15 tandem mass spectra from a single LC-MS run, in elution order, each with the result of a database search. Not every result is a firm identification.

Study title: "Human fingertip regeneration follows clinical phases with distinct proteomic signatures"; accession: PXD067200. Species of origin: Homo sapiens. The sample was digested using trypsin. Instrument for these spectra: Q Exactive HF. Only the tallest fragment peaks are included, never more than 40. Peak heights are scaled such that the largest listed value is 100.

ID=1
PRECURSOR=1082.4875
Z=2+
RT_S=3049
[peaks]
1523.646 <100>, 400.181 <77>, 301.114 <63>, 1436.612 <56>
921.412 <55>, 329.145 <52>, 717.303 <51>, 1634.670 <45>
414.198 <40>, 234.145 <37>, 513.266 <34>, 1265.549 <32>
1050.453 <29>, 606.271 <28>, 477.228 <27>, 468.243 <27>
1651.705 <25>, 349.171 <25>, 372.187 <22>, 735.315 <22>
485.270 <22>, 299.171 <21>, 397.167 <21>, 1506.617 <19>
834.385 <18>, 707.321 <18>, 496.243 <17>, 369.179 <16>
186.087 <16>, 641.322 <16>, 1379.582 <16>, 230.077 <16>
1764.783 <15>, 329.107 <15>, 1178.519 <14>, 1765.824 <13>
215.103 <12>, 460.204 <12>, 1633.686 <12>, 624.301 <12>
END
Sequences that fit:
1. VDNALQSGNSQESVT(fo)EQDSK - more likely than not
2. VDNALQSGNSQES(fo)VTEQDSK - less likely
The doubt is over which residue is modified.
Identified fragments, taking the likeliest candidate:
y2	234.145
y3	349.171
y4	477.228
y5	606.271
y6	735.315
y7	834.385
y8	921.412
y9	1050.453
y10	1178.519
y11	1265.549
y12	1379.582
y13	1436.612
y14	1523.646
y15	1651.705
y16	1764.783
b2	215.103
b3	329.145
b4	400.181
b5	513.266
b6	641.322
y4-NH3	460.204
y6-H2O	717.303
y14-NH3	1506.617
y15-H2O	1633.686
y15-NH3	1634.670
b5-NH3	496.243
b6-NH3	624.301
a4	372.187
a5	485.270
internal-NA	186.087
internal-DN	230.077
internal-NAL	299.171
internal-DNA	301.114
internal-DNAL	414.198

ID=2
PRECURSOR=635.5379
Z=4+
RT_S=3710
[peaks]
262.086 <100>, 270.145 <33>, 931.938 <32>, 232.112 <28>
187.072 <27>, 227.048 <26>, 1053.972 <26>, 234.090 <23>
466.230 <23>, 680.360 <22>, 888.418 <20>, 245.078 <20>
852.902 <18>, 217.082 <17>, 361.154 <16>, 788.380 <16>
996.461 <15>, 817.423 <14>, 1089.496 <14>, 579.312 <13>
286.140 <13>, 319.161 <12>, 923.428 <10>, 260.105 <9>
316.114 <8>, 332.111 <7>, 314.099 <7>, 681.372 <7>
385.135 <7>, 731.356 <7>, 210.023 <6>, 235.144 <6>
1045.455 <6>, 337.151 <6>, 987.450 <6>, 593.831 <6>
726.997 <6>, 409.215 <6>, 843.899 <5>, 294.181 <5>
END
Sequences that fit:
1. TC(cam)VADESAENC(cam)DK(me3)SLHTLFGDK - less likely
Identified fragments:
y3	319.161
y4	466.230
y5	579.312
y6	680.360
y7	817.423
y7++	409.215
y19+++	726.997
b2	262.086
b3	361.154
a2	234.090
internal-VAD	286.140
internal-DES-H2O	314.099
internal-ADE	316.114
internal-DES	332.111

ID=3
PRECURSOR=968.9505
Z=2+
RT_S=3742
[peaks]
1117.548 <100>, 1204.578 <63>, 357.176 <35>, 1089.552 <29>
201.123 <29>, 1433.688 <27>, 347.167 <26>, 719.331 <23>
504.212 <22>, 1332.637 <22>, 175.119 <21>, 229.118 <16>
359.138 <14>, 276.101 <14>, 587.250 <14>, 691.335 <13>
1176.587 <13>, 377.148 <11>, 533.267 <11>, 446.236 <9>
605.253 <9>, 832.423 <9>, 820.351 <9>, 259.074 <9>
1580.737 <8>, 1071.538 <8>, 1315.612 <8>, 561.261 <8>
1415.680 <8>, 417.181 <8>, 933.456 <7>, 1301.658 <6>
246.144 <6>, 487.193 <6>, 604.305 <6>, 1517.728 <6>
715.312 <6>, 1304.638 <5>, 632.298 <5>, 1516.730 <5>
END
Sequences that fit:
1. DIQM(ox)TQSPSTLS(fo)ASVGDR - about even
2. DIQM(ox)TQSPSTLSAS(fo)VGDR - less likely
The doubt is over which residue is modified.
Identified fragments, taking the likeliest candidate:
y1	175.119
y3	347.167
y4	446.236
y5	533.267
y6	604.305
y7	719.331
y8	832.423
y9	933.456
y11	1117.548
y12	1204.578
y13	1332.637
y14	1433.688
b2	229.118
b3	357.176
b4	504.212
b7	820.351
y13-NH3	1315.612
y14-H2O	1415.680
y15-CH4SO	1516.730
b5-H2O	587.250
b6-H2O	715.312
a2	201.123
internal-QM(ox)	276.101
internal-QM(ox)T-H2O	359.138
internal-QM(ox)T	377.148
y15-CH4SO isotope	1517.728

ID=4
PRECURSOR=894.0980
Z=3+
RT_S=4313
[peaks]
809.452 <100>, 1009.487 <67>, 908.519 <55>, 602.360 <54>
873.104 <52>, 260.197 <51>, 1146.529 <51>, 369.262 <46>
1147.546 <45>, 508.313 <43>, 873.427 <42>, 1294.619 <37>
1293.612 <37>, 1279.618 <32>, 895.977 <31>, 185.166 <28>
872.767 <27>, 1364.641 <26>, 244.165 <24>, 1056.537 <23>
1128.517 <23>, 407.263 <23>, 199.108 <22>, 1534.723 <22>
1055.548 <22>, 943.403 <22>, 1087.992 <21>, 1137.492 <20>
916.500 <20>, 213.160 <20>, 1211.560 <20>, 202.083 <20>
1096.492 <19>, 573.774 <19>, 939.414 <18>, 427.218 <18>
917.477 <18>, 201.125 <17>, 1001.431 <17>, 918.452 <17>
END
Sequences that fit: unknown

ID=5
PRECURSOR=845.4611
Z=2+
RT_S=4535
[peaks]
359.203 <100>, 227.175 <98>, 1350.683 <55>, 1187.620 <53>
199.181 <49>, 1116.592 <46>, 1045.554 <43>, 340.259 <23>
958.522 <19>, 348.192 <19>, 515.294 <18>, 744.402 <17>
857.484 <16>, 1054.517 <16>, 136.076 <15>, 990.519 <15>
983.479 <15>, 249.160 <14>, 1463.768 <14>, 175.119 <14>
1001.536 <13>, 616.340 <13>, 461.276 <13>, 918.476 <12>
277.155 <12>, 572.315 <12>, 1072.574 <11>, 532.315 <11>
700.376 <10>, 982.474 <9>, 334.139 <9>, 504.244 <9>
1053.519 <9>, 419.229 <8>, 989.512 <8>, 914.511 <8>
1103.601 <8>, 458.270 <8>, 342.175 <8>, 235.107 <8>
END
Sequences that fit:
1. LLIYAAS(fo)SLQSGVPSR - less likely
2. LLIYAASS(fo)LQSGVPSR - less likely
3. LLIYAASSLQS(fo)GVPSR - less likely
The doubt is over which residue is modified.
Identified fragments, taking the likeliest candidate:
y1	175.119
y3	359.203
y4	458.270
y5	515.294
b2	227.175
b3	340.259
y3-NH3	342.175
a2	199.181
internal-YA	235.107
internal-IY-CO	249.160
internal-IY	277.155
internal-IYA	348.192
internal-IYAA	419.229
internal-LIYA	461.276
Y immonium	136.076

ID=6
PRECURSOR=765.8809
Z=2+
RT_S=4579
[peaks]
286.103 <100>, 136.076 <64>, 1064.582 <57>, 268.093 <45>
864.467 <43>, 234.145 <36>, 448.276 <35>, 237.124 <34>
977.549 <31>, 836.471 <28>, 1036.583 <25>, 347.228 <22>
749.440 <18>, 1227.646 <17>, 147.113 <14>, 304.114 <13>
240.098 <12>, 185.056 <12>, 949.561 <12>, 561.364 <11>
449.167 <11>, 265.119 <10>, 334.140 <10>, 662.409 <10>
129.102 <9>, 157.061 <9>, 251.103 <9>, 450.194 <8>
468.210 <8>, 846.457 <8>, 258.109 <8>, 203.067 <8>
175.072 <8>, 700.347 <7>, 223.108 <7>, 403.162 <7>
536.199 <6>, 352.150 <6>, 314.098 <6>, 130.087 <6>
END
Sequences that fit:
1. DSTYSLS(fo)STLTLSK - highly likely
Chemical formula: C65H107N15O27; Explained intensity: 78%
Identified fragments:
y1	147.113
y2	234.145
y3	347.228
y4	448.276
y5	561.364
y6	662.409
y7	749.440
y8	864.467
y9	977.549
y10	1064.582
y11	1227.646
b2	203.067
b3	304.114
y1-H2O	129.102
y1-NH3	130.087
y8-H2O	846.457
b2-H2O	185.056
b3-H2O	286.103
b4-H2O	449.167
b5-H2O	536.199
a2	175.072
internal-YS-CO	223.108
internal-TY-CO	237.124
internal-YS	251.103
internal-TY	265.119
internal-STY-H2O	334.140
internal-STY	352.150
Y immonium	136.076

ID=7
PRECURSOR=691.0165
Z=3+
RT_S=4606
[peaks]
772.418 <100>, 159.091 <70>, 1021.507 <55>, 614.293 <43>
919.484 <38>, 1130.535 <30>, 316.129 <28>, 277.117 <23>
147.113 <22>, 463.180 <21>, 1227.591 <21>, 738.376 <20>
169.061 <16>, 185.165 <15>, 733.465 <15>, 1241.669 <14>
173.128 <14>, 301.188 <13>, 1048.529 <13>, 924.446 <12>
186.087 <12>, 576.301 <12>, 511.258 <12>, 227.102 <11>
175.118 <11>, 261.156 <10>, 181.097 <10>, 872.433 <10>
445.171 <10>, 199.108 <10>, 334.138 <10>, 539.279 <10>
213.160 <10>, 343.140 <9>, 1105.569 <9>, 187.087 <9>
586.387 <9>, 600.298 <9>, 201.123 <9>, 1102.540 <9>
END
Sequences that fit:
1. ANPTVTLFPPSS(fo)EELQANK - less likely
2. ANPTVTLFPPS(fo)SEELQANK - less likely
The doubt is over which residue is modified.
Identified fragments, taking the likeliest candidate:
y1	147.113
y2	261.156
y10	1130.535
y11	1227.591
y11++	614.293
b2	186.087
b2-NH3	169.061

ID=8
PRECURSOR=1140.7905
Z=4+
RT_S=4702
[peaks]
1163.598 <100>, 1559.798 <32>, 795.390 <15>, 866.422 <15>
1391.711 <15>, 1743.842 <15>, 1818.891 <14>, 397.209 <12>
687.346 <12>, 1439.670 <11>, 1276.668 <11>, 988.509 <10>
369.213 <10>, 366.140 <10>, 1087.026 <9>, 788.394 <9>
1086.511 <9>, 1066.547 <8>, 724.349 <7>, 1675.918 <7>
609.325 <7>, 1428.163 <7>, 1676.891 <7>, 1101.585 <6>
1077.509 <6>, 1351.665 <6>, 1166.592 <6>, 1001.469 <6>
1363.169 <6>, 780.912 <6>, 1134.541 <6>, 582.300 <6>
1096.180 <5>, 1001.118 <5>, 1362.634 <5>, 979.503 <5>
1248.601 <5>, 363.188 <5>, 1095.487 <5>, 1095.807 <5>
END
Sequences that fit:
1. (ac)-LKEC(cam)C(cam)EKPLLEKSHC(cam)IAEVENDEM(ox)PADLPSLAADFVESK - less likely
2. LKEC(cam)C(cam)EKPLLEK(ac)SHC(cam)IAEVENDEM(ox)PADLPSLAADFVESK - less likely
3. LK(ac)EC(cam)C(cam)EKPLLEKSHC(cam)IAEVENDEM(ox)PADLPSLAADFVESK - less likely
The doubt is over which residue is modified.
Identified fragments, taking the likeliest candidate:
y3	363.188
y5	609.325
y6	724.349
y7	795.390
y8	866.422
y9	979.503
y10	1066.547
y11	1163.598
y11++	582.300
y12	1276.668
y13	1391.711
y15	1559.798
b18++	1134.541
b20++	1248.601
b24+++	1001.118
b27+++	1095.487
y13-H2O++	687.346
internal-PSLA	369.213
internal-PADL	397.209

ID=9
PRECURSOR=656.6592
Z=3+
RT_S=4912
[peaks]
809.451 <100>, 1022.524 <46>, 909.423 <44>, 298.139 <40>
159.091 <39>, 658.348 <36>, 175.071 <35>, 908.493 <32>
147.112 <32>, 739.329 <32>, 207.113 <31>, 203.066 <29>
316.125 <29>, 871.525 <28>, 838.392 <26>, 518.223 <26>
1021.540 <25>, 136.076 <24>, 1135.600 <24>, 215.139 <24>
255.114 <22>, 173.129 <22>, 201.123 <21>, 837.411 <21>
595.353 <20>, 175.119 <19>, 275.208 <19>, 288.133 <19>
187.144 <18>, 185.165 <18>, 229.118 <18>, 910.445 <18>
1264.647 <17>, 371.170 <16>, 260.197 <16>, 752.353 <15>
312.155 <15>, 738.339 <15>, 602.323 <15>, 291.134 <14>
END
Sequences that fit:
1. DSITTWEILAVS(fo)M(ox)SDKK - about even
2. DSITTWEILAVSM(ox)S(fo)DKK - about even
The doubt is over which residue is modified.
Identified fragments, taking the likeliest candidate:
y1	147.112
y2	275.208
y6	739.329
y7	838.392
y9	1022.524
y10	1135.600
y11	1264.647
b2	203.066
b3-H2O	298.139
a2	175.071
internal-TTWE	518.223
W immonium	159.091

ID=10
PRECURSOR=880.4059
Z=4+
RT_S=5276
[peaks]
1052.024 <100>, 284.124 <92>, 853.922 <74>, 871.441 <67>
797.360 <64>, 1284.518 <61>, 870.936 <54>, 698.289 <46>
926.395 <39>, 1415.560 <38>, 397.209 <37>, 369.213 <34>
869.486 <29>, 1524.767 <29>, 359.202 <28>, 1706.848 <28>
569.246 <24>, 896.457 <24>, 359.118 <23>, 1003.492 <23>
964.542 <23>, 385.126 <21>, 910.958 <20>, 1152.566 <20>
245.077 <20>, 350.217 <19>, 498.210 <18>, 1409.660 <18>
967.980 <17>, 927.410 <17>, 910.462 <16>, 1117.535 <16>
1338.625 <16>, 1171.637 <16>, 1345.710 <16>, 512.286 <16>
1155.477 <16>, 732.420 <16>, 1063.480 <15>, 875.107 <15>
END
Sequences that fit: none found

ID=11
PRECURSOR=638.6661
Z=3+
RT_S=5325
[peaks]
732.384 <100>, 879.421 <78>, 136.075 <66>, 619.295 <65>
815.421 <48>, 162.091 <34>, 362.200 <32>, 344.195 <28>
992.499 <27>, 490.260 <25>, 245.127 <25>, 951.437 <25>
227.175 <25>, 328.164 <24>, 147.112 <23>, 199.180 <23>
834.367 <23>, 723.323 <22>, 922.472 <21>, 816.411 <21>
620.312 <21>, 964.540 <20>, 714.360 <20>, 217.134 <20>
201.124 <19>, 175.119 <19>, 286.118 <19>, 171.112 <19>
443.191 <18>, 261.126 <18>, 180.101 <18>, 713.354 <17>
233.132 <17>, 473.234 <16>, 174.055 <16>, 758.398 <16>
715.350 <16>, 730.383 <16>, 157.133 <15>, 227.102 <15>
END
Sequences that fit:
1. FNK(ac)PFVFLM(ox)IEQNTK - about even
2. (ac)-FNKPFVFLM(ox)IEQNTK - less likely
The doubt is over which residue is modified.
Identified fragments, taking the likeliest candidate:
y1	147.112
y3	362.200
y4	490.260
y5	619.295
y6	732.384
y7	879.421
y8	992.499
b7	922.472
y3-H2O	344.195
y4-NH3	473.234
y6-H2O	714.360
y6-NH3	715.350
y7-CH4SO	815.421
b6-NH3	758.398
internal-PF-CO	217.134
internal-LM(ox)-CO	233.132
internal-PF	245.127
internal-LM(ox)	261.126

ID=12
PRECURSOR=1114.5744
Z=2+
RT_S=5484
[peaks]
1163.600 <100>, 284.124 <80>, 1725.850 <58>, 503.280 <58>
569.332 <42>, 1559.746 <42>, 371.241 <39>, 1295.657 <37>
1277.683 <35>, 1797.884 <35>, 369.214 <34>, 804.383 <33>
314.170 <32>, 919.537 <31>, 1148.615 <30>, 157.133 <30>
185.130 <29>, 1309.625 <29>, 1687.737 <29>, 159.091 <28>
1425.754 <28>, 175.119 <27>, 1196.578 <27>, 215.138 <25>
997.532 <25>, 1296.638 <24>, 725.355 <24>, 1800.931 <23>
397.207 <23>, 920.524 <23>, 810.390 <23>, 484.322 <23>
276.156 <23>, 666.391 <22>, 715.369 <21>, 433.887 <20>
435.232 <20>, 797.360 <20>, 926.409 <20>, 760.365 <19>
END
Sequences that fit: no peptide assigned

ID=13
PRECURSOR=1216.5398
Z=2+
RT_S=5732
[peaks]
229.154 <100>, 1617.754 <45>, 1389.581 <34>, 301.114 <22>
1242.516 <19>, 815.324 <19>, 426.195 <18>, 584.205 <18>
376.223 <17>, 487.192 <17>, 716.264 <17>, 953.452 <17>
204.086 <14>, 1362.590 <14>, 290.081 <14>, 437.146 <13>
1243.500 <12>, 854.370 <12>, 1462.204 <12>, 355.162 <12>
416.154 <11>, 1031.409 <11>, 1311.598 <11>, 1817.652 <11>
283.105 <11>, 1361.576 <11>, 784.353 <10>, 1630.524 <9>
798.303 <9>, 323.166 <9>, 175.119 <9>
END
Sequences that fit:
1. N(deam)GQWNDVPC(cam)STSHLAVC(cam)EFPI - more likely than not
2. NGQ(deam)WNDVPC(cam)STSHLAVC(cam)EFPI - less likely
The doubt is over which residue is modified.
Identified fragments, taking the likeliest candidate:
y2	229.154
y3	376.223
y14	1617.754
b3	301.114
b4	487.192
b6	716.264
b7	815.324
b3-H2O	283.105
b5-NH3	584.205
b7-NH3	798.303
internal-C(cam)E	290.081
internal-WND	416.154
internal-NDVP	426.195
internal-C(cam)EF	437.146

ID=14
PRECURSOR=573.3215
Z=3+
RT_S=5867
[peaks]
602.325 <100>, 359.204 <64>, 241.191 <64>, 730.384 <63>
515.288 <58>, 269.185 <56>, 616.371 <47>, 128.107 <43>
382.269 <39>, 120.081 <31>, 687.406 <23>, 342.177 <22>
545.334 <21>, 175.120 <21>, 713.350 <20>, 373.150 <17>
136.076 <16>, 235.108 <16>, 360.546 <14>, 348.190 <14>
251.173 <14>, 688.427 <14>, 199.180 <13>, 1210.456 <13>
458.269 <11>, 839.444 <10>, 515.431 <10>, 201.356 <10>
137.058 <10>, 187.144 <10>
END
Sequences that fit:
1. (ac)-LLIYAASTLQSGVPSR - highly likely
Chemical formula: C77H128N20O24; Explained intensity: 82%
Identified fragments:
y1	175.120
y3	359.204
y4	458.269
y5	515.288
y6	602.325
y7	730.384
b2	269.185
b3	382.269
b4	545.334
b5	616.371
b6	687.406
y3-NH3	342.177
y7-NH3	713.350
b2-H2O	251.173
a1	128.107
a2	241.191
internal-YA	235.108
internal-IYA	348.190
Y immonium	136.076

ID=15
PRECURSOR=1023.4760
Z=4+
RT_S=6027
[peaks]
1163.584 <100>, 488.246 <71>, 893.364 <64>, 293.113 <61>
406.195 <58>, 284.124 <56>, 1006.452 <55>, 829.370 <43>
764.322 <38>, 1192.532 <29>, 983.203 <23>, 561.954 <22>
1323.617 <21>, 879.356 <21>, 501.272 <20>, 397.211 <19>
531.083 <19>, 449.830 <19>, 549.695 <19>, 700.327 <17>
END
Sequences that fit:
1. EYLIMGLDGATYDLEGHPQYLLDSNSWIEEM(ox)PSER selected as M+3 - about even
Identified fragments:
y4	488.246
y6	764.322
y7	893.364
y8	1006.452
y9	1192.532
y22++	1323.617
b2	293.113
b3	406.195
y6-CH4SO	700.327
y7-CH4SO	829.370
b4-H2O	501.272